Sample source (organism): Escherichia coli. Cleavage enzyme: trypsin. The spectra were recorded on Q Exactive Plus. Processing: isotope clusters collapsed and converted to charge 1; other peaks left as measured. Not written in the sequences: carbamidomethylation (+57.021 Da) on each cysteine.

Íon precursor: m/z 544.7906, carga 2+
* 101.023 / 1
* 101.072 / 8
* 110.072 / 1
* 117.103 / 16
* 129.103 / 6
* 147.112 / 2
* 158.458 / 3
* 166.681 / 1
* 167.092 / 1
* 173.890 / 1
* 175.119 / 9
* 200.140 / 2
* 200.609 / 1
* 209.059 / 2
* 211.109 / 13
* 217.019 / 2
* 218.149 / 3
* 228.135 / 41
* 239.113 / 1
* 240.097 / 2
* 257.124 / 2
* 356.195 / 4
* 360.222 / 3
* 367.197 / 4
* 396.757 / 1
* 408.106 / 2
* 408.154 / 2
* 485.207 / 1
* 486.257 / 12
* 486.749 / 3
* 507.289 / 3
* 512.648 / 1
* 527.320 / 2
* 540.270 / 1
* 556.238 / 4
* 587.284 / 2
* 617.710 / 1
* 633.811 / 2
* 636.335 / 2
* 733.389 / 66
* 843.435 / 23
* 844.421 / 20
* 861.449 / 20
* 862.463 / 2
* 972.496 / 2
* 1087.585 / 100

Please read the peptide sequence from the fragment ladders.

A neutral mass of 1087.567 Da follows from the precursor at m/z 544.7906 with charge 2+.

The y series goes from the C-terminus, and its starting value is water plus a proton (19.018):
y1 147.112: +128.094 = K
y2 218.149: +71.037 = A
y4 360.222: +142.073 = possibly A + A
y5 507.289: +147.067 = F
y6 636.335: +129.046 = E
y7 733.389: +97.054 = P
y8 861.449: +128.060 = Q
Gap between the last y ion and the whole peptide (MH+): 227.12 = maybe A + R, or L/I + N, or Q + V; order not shown

We read the b series from the N-terminus, starting from a proton (1.007):
b2 228.135: +227.128 = maybe A + R, or L/I + N, or Q + V; order not shown
b3 356.195: +128.060 = Q

Together the steps give [227.128 Da]QPEF[142.073 Da]AK, with each open stretch written as its mass.

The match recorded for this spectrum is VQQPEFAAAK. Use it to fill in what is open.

Gap 227.128 -> VQ (227.127)
Gap 142.073 -> AA (142.074)
Its calculated mass is 1087.566 Da, and the precursor gives 1087.567.

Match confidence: 99%
Marked peaks: imm. Q (101.072); y1-H2O (129.103); y1 (147.112); a2 (200.140); b2-NH3 (211.109); y2 (218.149); b2 (228.135); int. QQ (257.124); b3 (356.195); y4 (360.222); y7 2+ (367.197); y9-H2O 2+ (486.257); y9-NH3 2+ (486.749); y5 (507.289); int. PEFAAA (587.284); y6 (636.335); y7 (733.389); y8-H2O (843.435); y8-NH3 (844.421); y8 (861.449); y9-NH3 (972.496)